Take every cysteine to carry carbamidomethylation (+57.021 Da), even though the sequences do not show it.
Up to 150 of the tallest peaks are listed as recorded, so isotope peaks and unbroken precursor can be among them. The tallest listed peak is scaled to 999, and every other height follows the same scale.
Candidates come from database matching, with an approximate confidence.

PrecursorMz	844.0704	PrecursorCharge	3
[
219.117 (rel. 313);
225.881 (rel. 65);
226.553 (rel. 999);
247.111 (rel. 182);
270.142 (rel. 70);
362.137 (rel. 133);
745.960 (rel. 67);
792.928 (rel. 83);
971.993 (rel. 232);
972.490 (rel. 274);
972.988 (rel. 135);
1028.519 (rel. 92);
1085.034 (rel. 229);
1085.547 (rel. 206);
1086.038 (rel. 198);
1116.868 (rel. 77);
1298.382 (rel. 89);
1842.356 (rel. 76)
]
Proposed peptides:
  M[Oxidation]VDPEPFDRPYGLSSQSGLSFGK [0.60]
Ions assigned: a2 219.117, b2 247.111, b3 362.137, y18++ 971.993, y18++ isotope 972.490, y18++ 2nd isotope 972.988, y20++ 1085.034

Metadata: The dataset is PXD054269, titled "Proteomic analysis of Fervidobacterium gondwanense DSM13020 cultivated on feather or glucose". Biological source: Fervidobacterium gondwanense DSM 13020. Sample conditions: strain: DSM 13020; genome: CP126501. The enzyme used for digestion was trypsin. MS instrument: Orbitrap Exploris 480.